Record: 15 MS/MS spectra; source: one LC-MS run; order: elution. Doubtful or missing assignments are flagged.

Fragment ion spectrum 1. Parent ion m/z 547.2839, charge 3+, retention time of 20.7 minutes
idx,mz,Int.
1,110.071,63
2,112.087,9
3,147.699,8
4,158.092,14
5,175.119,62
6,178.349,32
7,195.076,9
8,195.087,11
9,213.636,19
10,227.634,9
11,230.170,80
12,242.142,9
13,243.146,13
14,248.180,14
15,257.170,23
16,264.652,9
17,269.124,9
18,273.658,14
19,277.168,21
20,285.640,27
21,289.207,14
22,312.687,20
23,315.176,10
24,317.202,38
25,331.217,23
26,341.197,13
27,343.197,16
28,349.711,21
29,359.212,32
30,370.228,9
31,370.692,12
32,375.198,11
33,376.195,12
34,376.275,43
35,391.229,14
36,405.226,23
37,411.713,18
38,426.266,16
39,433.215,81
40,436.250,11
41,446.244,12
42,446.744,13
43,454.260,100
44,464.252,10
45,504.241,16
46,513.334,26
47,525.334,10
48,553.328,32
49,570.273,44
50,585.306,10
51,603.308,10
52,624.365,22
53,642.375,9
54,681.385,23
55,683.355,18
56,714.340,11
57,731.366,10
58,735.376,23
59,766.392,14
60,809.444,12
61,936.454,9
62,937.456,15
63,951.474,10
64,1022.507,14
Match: (tmt)-SHVAGQM(ox)LHGGGSR isolated at M+1 (0.99)
Calculated mass: 1637.8259 Da
Explained intensity: 60%
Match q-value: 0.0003
Assigned peaks:
b2: 454.260
y5: 433.215
whole tag: 230.170
imm. H: 110.071
y1: 175.119
y6: 570.273
b1: 317.202
b3: 553.328
y6++: 285.640
b5: 681.385
b6++: 405.226
b4: 624.365
b3++: 277.168
b4++: 312.687
y7: 683.355
a2: 426.266
y1-NH3: 158.092
a1: 289.207
y11-CH4SO: 1022.507
y8-CH4SO: 766.392
b5++: 341.197
y4: 376.195
b6: 809.444
b2-H2O: 436.250
internal HG: 195.087
a3: 525.334
y10-CH4SO: 951.474
b2++: 227.634
imm. R-NH3: 112.087

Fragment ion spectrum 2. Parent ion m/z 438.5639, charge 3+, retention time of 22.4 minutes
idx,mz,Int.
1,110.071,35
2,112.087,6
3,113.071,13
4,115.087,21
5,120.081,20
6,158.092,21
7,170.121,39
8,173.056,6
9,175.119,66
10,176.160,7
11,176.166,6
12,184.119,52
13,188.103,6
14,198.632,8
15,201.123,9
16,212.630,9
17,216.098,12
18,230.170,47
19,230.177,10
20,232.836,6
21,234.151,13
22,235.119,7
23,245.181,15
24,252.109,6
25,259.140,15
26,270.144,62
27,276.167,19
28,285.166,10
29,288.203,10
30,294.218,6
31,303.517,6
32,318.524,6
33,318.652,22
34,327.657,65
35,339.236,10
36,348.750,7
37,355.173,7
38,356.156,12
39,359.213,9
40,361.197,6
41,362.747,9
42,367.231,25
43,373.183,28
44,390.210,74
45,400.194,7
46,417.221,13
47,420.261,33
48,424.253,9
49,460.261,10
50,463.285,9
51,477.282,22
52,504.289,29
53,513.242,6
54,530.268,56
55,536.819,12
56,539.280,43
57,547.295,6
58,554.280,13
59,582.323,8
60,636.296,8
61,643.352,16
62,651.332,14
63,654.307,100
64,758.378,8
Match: (tmt)-HGDDLRN(deam)TR (0.90)
Calculated mass: 1312.6687 Da
Explained intensity: 58%
Assigned peaks:
b4: 654.307
y1: 175.119
b4++: 327.657
b3++: 270.144
y4-NH3: 530.268
b1++: 184.119
whole tag: 230.170
b3: 539.280
imm. H: 110.071
y3-H2O: 373.183
b1: 367.231
b4-H2O++: 318.652
y1-NH3: 158.092
y2: 276.167
y5-NH3: 643.352
y2-NH3: 259.140
a1: 339.236
b2: 424.253
b2++: 212.630
y6-NH3: 758.378
b4-H2O: 636.296
y4: 547.295
internal GD: 173.056
imm. R-NH3: 112.087

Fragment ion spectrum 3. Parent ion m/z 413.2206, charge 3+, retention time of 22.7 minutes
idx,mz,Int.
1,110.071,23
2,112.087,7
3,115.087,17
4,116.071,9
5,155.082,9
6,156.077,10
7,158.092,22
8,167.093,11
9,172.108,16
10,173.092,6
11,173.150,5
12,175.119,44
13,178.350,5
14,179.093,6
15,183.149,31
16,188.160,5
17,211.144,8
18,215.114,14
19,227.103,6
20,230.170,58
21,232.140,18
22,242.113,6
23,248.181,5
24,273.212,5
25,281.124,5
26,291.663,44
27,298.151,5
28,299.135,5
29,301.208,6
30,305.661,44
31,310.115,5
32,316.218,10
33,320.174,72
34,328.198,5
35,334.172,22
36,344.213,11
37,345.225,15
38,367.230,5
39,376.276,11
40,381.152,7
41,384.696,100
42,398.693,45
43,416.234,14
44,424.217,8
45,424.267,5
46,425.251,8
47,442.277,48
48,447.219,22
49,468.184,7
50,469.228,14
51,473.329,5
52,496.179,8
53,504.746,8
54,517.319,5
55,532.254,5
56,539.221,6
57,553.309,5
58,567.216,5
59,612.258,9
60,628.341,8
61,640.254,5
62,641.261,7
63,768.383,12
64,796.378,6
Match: (tmt)-ADH(cam)GEPIGR (0.75)
Assigned peaks:
whole tag: 230.170
y4: 442.277
b5++: 398.693
b3++: 305.661
y1: 175.119
imm. H: 110.071
y1-NH3: 158.092
b4++: 334.172
b6++: 447.219
y2: 232.140
y3: 345.225
y8++: 469.228
y2-NH3: 215.114
b2: 416.234
a5: 768.383
y4-NH3: 425.251
y6: 628.341
internal DH(cam)GE: 496.179
imm. R-NH3: 112.087
internal H(cam)GE: 381.152
b1: 301.208
b5: 796.378
y4-H2O: 424.267
y3-NH3: 328.198
y5-H2O: 553.309
a1: 273.212

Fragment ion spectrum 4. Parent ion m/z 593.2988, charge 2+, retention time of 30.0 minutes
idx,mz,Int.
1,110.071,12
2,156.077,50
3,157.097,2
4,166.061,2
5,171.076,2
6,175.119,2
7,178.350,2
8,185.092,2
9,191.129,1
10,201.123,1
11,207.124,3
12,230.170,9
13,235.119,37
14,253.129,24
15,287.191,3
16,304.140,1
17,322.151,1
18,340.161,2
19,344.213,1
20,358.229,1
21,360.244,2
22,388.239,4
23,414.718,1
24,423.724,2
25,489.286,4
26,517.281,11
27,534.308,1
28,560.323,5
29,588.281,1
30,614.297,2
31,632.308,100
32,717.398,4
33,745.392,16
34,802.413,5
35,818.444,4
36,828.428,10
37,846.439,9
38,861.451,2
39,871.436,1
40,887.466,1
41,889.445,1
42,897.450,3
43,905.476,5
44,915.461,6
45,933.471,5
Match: (tmt)-GTEDITSPH (0.99)
Calculated mass: 1184.5876 Da
Explained intensity: 89%
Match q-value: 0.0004
Assigned peaks:
b4: 632.308
y1: 156.077
y2-H2O: 235.119
y2: 253.129
b5: 745.392
imm. H: 110.071
b3: 517.281
b6-H2O: 828.428
b6: 846.439
whole tag: 230.170
b7-H2O: 915.461
a7: 905.476
b7: 933.471
b2: 388.239
a6: 818.444
a5: 717.398
a3: 489.286
b1: 287.191
b4-H2O: 614.297
internal SP-CO: 157.097
a2: 360.244
y3: 340.161
internal SP: 185.092
y3-H2O: 322.151

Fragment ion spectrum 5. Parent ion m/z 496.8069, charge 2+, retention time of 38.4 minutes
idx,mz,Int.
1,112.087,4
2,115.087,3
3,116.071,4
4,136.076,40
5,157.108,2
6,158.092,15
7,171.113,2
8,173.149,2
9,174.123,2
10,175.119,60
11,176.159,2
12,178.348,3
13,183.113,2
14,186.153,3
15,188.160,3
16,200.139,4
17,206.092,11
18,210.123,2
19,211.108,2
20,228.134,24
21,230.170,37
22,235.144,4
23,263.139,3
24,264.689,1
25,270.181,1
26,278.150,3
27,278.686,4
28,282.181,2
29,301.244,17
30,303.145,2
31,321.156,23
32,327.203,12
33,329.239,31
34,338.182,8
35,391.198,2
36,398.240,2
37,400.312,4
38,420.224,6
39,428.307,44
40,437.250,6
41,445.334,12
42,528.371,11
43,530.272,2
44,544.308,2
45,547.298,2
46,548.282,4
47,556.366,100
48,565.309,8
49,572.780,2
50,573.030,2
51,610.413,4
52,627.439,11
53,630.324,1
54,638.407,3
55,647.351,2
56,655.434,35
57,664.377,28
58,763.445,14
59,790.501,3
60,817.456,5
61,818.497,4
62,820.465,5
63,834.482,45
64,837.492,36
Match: (tmt)-VVGAVYR (0.95)
Calculated mass: 991.6018 Da
Explained intensity: 74%
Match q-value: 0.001
Assigned peaks:
b4: 556.366
y1: 175.119
b2: 428.307
imm. Y: 136.076
whole tag: 230.170
b5: 655.434
b1: 329.239
y6: 664.377
internal VGA: 228.134
y2-NH3: 321.156
a1: 301.244
y1-NH3: 158.092
internal VGAV: 327.203
a5: 627.439
a4: 528.371
y2: 338.182
y5: 565.309
y3-NH3: 420.224
y3: 437.250
y5-NH3: 548.282
a2: 400.312
b6: 818.497
internal VY-CO: 235.144
imm. R-NH3: 112.087
internal VY: 263.139
a6: 790.501
internal AV: 171.113
y6-NH3: 647.351
y1-H2O: 157.108
internal GAVY: 391.198

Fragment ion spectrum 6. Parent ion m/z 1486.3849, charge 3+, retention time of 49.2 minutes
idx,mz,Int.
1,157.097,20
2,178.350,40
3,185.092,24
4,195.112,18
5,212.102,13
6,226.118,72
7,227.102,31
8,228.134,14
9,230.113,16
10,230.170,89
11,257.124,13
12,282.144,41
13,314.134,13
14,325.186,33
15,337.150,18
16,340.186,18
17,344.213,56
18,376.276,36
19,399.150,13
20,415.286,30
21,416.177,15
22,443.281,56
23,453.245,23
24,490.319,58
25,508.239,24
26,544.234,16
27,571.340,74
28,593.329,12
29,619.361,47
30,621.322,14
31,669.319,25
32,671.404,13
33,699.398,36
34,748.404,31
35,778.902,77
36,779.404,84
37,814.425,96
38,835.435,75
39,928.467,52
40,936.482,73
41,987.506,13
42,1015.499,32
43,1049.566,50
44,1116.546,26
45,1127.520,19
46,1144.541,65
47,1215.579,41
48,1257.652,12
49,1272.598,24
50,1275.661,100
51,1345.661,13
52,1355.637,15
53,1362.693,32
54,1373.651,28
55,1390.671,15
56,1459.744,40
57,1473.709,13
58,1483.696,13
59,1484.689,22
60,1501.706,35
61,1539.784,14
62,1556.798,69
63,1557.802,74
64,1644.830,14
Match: (tmt)-NVQQDNSEAGTQPQVQTDAQQTSQSPPSPELTSEENK(tmt) isolated at M+1 (0.95)
Calculated mass: 4455.1315 Da
Explained intensity: 94%
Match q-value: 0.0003
Assigned peaks:
y9: 1275.661
b5: 814.425
whole tag: 230.170
y12++ iso1: 779.404
y12++: 778.902
y5: 835.435
y12 iso1: 1557.802
b3: 571.340
y6: 936.482
internal QP: 226.118
y12: 1556.798
b8: 1144.541
y2: 490.319
b2: 443.281
b1: 344.213
b6: 928.467
y7: 1049.566
y3: 619.361
b9: 1215.579
internal SPP: 282.144
y11: 1459.744
b4: 699.398
y1: 376.276
b12: 1501.706
internal PQV: 325.186
y10: 1362.693
b7: 1015.499
internal PE: 227.102
y4: 748.404
a2: 415.286
b11: 1373.651
a8: 1116.546
internal PQVQTD: 669.319
internal PPSPE: 508.239
b10: 1272.598
internal SP: 185.092
internal QPQV: 453.245
b12-NH3: 1484.689
internal SP-CO: 157.097
b8-NH3: 1127.520
internal PEL: 340.186
internal PP: 195.112
internal TQ: 230.113
internal QTDA: 416.177
b11-H2O: 1355.637
internal VQ: 228.134
internal PPSPEL: 621.322
y12-NH3: 1539.784
b12-H2O: 1483.696
a4: 671.404
internal QQ: 257.124
y10-NH3: 1345.661
internal SPE: 314.134
a12: 1473.709
a7: 987.506
internal TQ-H2O: 212.102
y9-H2O: 1257.652

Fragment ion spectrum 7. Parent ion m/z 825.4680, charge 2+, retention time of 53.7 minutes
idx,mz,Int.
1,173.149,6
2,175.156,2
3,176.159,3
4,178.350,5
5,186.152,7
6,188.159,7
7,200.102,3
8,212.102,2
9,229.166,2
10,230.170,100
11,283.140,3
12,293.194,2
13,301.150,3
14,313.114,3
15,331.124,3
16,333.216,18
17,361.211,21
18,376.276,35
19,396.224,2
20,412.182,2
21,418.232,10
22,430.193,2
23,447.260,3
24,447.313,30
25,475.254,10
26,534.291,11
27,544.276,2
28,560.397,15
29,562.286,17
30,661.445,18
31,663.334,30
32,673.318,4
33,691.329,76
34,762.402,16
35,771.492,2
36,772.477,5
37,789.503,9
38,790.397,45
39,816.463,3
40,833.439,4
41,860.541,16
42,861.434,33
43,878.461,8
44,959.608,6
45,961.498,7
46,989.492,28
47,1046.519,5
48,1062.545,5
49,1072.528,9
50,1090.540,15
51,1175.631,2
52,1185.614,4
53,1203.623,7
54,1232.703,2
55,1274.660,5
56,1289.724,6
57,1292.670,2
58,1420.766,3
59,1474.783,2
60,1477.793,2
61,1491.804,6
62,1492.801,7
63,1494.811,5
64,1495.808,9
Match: (tmt)-MGGSEVAQTLAK(tmt) (0.99)
Calculated mass: 1648.9224 Da
Explained intensity: 87%
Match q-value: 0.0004
Assigned peaks:
whole tag: 230.170
b5: 691.329
b6: 790.397
y1: 376.276
b7: 861.434
y2: 447.313
a5: 663.334
b8: 989.492
b1: 361.211
y4: 661.445
a1: 333.216
b4: 562.286
a6: 762.402
y6: 860.541
y3: 560.397
b9: 1090.540
a4: 534.291
b2: 418.232
b3: 475.254
y5: 789.503
b9-H2O: 1072.528
a8: 961.498
b10: 1203.623
y7: 959.608
y11: 1289.724
b11: 1274.660
a9: 1062.545
y5-NH3: 772.477
b10-H2O: 1185.614
a7: 833.439
b5-H2O: 673.318
internal AQT: 301.150
internal AQ: 200.102
precursor-H2O++: 816.463
internal AQT-H2O: 283.140
a3: 447.260
internal GGSE: 331.124
y5-H2O: 771.492
a10: 1175.631
y10: 1232.703
b4-H2O: 544.276

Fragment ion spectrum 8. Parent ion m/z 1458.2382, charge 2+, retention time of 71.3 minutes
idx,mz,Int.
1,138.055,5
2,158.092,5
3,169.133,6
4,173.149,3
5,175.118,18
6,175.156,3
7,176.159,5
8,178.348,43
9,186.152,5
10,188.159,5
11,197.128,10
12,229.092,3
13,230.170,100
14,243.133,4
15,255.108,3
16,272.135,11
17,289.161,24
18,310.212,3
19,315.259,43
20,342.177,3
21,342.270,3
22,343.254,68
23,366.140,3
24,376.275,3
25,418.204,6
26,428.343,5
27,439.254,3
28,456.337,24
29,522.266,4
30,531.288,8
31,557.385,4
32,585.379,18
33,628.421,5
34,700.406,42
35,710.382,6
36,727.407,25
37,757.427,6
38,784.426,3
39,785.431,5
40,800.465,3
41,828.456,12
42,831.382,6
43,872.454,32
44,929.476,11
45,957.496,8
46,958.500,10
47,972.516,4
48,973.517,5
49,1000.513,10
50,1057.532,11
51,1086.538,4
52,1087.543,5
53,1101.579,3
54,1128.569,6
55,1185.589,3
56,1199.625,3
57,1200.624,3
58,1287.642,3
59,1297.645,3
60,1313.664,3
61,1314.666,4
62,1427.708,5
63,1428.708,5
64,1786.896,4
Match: (tmt)-IIEDGDGAGAGTTVNNLEETPVIENR isolated at M+2 (0.98)
Calculated mass: 2912.4566 Da
Explained intensity: 83%
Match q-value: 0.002
Assigned peaks:
whole tag: 230.170
b1: 343.254
a1: 315.259
b4: 700.406
b6: 872.454
y6: 727.407
y2: 289.161
b2: 456.337
y1: 175.118
b3: 585.379
y7: 828.456
b9: 1057.532
y2-NH3: 272.135
b7: 929.476
internal PV: 197.128
b8: 1000.513
y8 iso1: 958.500
y8: 957.496
y4: 531.288
internal PV-CO: 169.133
y3: 418.204
b5: 757.427
b10: 1128.569
y6-NH3: 710.382
y12 iso1: 1428.708
a2: 428.343
y9 iso1: 1087.543
a8 iso1: 973.517
y1-NH3: 158.092
y12: 1427.708
internal IE: 243.133
a8: 972.516
y11 iso1: 1314.666
y9: 1086.538
a3: 557.385
y10 iso1: 1200.624
b11: 1185.589
y10: 1199.625
internal PVI: 310.212
internal NNL: 342.177
y11: 1313.664
internal NN: 229.092
internal PVIE: 439.254

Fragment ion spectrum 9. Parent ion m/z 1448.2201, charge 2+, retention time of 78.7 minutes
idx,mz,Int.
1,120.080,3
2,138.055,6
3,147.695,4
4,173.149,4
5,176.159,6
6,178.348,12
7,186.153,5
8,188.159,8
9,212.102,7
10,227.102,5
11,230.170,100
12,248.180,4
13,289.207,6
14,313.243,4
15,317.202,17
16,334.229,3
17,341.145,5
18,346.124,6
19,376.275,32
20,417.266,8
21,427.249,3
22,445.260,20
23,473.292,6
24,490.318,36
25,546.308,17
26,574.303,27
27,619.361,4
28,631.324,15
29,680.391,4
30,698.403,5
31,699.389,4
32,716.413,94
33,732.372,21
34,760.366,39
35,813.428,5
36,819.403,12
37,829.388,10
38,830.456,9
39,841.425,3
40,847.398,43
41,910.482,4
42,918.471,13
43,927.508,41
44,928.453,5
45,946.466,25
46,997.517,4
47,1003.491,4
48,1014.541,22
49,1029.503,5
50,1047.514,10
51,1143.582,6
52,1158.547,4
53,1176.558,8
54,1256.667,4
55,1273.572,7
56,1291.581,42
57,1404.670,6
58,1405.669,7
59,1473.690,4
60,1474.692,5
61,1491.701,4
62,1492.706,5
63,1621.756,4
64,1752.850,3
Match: (tmt)-SQEGESVTEDISFLESPNPENK(tmt) isolated at M+1 (0.99)
Calculated mass: 2893.4235 Da
Explained intensity: 91%
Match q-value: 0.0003
Assigned peaks:
whole tag: 230.170
y4: 716.413
b6: 847.398
b10: 1291.581
y6: 927.508
b5: 760.366
y2: 490.318
y1: 376.275
b3: 574.303
b7: 946.466
y7: 1014.541
a5: 732.372
b2: 445.260
a3: 546.308
b1: 317.202
b4: 631.324
a7: 918.471
a6: 819.403
b6-H2O: 829.388
b8: 1047.514
y5: 830.456
b9: 1176.558
a2: 417.266
b11 iso1: 1405.669
internal PN: 212.102
b10-H2O: 1273.572
y8: 1143.582
b11: 1404.670
a1: 289.207
y2-NH3: 473.292
internal TED: 346.124
b7-H2O: 928.453
internal NPE: 341.145
b12 iso1: 1492.706
y5-NH3: 813.428
b12-H2O iso1: 1474.692
b8-H2O: 1029.503
y4-H2O: 698.403
internal PE: 227.102
y6-NH3: 910.482
y9: 1256.667
b12-H2O: 1473.690
y4-NH3: 699.389
y7-NH3: 997.517
y3: 619.361
b12: 1491.701
b9-H2O: 1158.547
imm. F: 120.080
b2-H2O: 427.249

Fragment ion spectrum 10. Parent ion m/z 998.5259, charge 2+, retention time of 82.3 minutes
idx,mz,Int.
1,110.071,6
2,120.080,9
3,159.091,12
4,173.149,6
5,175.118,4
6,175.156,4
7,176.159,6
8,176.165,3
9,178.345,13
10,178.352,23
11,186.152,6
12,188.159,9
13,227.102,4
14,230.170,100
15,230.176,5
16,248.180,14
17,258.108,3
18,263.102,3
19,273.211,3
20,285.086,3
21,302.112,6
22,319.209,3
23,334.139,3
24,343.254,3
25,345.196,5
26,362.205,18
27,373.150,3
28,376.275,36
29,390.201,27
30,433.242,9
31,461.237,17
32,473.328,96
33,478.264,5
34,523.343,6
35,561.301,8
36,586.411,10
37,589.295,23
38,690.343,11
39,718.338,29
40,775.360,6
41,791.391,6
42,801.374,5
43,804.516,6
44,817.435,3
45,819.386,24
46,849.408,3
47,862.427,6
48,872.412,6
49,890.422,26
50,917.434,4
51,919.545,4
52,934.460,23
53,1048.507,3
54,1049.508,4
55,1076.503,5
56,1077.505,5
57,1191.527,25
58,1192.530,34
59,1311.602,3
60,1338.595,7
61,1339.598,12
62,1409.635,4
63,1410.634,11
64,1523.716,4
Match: (tmt)-C(cam)AQETAWDFALPK(tmt) isolated at M+1 (0.99)
Calculated mass: 1994.0337 Da
Explained intensity: 78%
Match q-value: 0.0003
Assigned peaks:
whole tag: 230.170
y2: 473.328
y1: 376.275
b8 iso1: 1192.530
b4: 718.338
b1: 390.201
b6: 890.422
b8: 1191.527
b5: 819.386
b3: 589.295
a1: 362.205
b2: 461.237
imm. W: 159.091
b9 iso1: 1339.598
b10 iso1: 1410.634
a4: 690.343
y3: 586.411
imm. F: 120.080
a2: 433.242
a3: 561.301
b9: 1338.595
y5: 804.516
internal WD: 302.112
a6: 862.427
b6-H2O: 872.412
a5: 791.391
b5-H2O: 801.374
b7 iso1: 1077.505
b7: 1076.503
b10: 1409.635
y6: 919.545
a7 iso1: 1049.508
a7: 1048.507
internal AWD: 373.150
internal DFA: 334.139
internal DF: 263.102
internal QE: 258.108

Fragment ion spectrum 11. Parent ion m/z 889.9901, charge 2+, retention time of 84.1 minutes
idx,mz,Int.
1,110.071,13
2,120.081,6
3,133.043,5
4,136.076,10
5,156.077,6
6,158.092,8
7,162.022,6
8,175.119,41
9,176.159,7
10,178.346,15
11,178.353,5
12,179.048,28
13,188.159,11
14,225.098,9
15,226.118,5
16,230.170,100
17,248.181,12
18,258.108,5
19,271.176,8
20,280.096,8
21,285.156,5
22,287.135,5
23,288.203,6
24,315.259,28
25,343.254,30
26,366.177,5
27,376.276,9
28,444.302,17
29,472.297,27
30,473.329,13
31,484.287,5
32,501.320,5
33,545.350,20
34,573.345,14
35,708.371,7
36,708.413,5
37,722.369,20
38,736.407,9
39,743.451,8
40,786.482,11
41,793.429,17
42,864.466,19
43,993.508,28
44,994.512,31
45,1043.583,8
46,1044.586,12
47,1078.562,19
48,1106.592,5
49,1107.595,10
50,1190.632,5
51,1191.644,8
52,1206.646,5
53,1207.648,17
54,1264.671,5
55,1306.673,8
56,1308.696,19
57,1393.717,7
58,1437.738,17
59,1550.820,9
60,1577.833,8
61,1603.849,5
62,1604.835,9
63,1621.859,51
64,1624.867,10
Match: (tmt)-LETYGAELTANVLR (0.99)
Calculated mass: 1777.9777 Da
Explained intensity: 55%
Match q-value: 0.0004
Assigned peaks:
whole tag: 230.170
y1: 175.119
b7 iso1: 994.512
b1: 343.254
b7: 993.508
a1: 315.259
b2: 472.297
a3: 545.350
b6: 864.466
b5: 793.429
a2: 444.302
b9: 1207.648
b3: 573.345
y7: 786.482
imm. Y: 136.076
b4: 736.407
y2-NH3: 271.176
y10: 1043.583
y1-NH3: 158.092
y2: 288.203
internal GAE: 258.108
y4-NH3: 484.287
y11: 1206.646
a4: 708.413
internal TAN: 287.135
internal ANV: 285.156
b8: 1106.592
y4: 501.320

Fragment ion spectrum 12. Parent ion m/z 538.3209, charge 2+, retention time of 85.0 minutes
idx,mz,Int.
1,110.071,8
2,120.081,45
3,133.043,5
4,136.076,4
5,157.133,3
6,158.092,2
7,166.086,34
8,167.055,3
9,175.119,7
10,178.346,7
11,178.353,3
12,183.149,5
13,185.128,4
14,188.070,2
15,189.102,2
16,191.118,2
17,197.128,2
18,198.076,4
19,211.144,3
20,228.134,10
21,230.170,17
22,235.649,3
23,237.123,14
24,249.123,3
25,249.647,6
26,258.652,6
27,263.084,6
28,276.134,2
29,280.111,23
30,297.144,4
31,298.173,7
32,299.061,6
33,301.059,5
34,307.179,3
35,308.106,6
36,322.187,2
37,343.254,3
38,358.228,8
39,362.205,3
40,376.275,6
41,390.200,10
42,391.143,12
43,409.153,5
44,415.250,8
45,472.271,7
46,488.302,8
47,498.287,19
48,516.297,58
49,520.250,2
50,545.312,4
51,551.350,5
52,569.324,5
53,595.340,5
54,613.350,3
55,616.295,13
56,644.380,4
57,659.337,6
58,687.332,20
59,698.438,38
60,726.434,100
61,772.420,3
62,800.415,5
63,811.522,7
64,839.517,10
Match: (tmt)-QGTPLIAF (0.99)
Calculated mass: 1074.6276 Da
Explained intensity: 60%
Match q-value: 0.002
Assigned peaks:
b5: 726.434
b3: 516.297
imm. F: 120.081
a5: 698.438
y1: 166.086
b3-H2O: 498.287
whole tag: 230.170
y2: 237.123
b6: 839.517
a3: 488.302
b2: 415.250
b1: 358.228
a6: 811.522
b4-H2O: 595.340
internal PL-CO: 183.149
internal IA: 185.128
internal PL: 211.144
internal IA-CO: 157.133
b4: 613.350

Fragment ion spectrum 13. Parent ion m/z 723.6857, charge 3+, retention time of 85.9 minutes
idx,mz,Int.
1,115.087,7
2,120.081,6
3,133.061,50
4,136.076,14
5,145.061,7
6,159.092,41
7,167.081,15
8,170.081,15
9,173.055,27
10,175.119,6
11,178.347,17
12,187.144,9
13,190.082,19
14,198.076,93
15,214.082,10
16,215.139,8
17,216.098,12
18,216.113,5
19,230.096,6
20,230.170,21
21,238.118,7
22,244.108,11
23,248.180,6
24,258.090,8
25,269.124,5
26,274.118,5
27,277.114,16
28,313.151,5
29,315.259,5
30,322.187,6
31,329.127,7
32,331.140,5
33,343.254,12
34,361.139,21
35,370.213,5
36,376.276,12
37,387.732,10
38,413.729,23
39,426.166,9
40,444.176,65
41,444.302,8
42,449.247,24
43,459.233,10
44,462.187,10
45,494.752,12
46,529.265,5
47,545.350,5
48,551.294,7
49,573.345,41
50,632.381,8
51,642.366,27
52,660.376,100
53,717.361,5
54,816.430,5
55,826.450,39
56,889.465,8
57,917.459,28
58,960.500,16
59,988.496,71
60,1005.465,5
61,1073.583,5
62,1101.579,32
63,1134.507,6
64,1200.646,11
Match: (tmt)-LTESPC(cam)ALVASQYGWSGN (0.99)
Calculated mass: 2168.0411 Da
Explained intensity: 56%
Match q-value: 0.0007
Assigned peaks:
b4: 660.376
b7: 988.496
y1: 133.061
imm. W: 159.092
b3: 573.345
b8: 1101.579
b6: 917.459
y2-NH3: 173.055
b4-H2O: 642.366
whole tag: 230.170
y2: 190.082
a7: 960.500
y3: 277.114
imm. Y: 136.076
b1: 343.254
internal SQ: 216.098
internal GW: 244.108
b9: 1200.646
a6: 889.465
a4: 632.381
b2: 444.302
internal PC(cam): 258.090
internal SG: 145.061
internal PC(cam)A: 329.127
internal PC(cam)-CO: 230.096
internal GW-CO: 216.113
internal GWS: 331.140
a3: 545.350
a8: 1073.583
a1: 315.259
internal WS: 274.118

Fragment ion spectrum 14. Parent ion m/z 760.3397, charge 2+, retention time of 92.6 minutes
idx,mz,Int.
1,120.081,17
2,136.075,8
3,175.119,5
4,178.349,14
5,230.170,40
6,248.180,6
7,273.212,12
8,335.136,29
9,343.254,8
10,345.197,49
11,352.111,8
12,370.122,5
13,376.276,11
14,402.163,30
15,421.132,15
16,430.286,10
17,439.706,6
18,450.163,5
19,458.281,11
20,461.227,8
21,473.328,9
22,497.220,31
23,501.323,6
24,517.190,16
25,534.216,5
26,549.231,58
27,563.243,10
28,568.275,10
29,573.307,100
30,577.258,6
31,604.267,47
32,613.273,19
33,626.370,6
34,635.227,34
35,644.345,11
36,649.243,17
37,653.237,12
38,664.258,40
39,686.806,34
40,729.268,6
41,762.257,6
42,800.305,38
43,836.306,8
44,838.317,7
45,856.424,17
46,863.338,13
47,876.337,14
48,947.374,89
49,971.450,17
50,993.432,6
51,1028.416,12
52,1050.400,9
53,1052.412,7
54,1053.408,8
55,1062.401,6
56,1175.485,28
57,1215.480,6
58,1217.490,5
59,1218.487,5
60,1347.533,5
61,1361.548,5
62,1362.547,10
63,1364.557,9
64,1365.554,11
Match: (tmt)-DLDAPDDVDFF and a sodium ion in place of a proton (+21.982 Da), position not fixed by the fragments (0.90)
Assigned peaks:
b3: 573.307
y8: 947.374
y4: 549.231
b1: 345.197
y5: 664.258
whole tag: 230.170
y10: 1175.485
imm. F: 120.081
b7: 971.450
b6: 856.424
y7: 876.337
b2: 458.281
b4: 644.345
a2: 430.286
internal DVD(na): 352.111
y9: 1062.401
y3: 450.163

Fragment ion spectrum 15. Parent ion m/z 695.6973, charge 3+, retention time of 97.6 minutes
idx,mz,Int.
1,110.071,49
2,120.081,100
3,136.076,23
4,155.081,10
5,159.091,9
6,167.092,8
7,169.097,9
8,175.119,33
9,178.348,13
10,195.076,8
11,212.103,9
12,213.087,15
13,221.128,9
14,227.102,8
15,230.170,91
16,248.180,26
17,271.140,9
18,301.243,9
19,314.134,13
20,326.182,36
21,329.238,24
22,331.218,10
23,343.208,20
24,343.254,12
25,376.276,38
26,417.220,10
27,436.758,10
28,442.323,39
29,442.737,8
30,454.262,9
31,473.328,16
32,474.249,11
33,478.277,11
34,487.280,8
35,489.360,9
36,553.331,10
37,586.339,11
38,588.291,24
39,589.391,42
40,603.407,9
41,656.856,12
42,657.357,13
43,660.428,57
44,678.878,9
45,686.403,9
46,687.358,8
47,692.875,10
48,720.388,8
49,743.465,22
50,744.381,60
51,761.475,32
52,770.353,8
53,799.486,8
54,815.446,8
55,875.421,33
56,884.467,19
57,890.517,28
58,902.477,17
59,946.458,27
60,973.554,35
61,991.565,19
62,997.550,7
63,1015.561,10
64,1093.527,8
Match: (tmt)-VLFATETFAMGVNMPAR isolated at M+1 (0.99)
Calculated mass: 2083.0797 Da
Explained intensity: 60%
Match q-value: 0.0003
Assigned peaks:
imm. F: 120.081
whole tag: 230.170
y7: 744.381
b4: 660.428
b3: 589.391
b2: 442.323
y3-NH3: 326.182
b7-H2O: 973.554
y1: 175.119
y8: 875.421
b5: 761.475
b6: 890.517
y9: 946.458
b1: 329.238
y5: 588.291
b5-H2O: 743.465
y3: 343.208
b7: 991.565
y4: 474.249
internal GVN: 271.140
internal PA: 169.097
a1: 301.243
y6: 687.358
y10: 1093.527

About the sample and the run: Species in the dataset: Homo sapiens and Mus musculus. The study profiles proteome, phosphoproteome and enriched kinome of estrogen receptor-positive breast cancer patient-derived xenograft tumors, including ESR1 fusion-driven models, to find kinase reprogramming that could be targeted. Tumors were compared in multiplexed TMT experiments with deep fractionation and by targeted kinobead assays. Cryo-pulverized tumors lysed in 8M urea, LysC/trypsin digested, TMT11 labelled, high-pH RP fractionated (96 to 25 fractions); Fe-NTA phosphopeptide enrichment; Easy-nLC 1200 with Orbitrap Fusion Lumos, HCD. Sample conditions: material: patient-derived xenograft tumor; clinical group: ER-positive breast cancer; fraction: 05. Enzyme used for proteolysis: trypsin. Fragmented by HCD.